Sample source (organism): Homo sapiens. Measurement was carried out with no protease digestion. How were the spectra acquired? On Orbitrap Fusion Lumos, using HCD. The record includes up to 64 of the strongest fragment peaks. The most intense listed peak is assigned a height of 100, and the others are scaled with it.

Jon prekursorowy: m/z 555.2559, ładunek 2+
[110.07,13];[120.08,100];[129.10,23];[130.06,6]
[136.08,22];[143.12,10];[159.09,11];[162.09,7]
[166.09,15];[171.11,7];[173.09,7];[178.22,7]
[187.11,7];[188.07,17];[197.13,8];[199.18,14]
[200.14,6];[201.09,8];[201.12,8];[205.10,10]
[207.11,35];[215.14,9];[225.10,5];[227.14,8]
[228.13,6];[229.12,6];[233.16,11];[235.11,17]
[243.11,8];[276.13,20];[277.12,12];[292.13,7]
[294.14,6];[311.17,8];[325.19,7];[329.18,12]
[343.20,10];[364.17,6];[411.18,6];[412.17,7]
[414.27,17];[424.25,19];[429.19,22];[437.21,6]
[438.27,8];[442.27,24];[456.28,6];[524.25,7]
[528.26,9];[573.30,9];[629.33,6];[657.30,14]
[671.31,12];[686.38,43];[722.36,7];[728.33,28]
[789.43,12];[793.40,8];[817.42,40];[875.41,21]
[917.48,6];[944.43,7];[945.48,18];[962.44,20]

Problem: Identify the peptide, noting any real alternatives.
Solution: FSFAEVHSW
Confidence in the match: 0.99

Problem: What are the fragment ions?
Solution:
imm H 110.07
imm F 120.08
imm W 159.09
y1 205.10
a2 207.11
b2 235.11
y2 292.13
b3-H2O 364.17
y3-H2O 411.18
y3 429.19
int(AEVH) 437.21
y4 528.26
y5 657.30
y6 728.33
y7 875.41
y8-H2O 944.43
y8 962.44

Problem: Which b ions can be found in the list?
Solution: b2.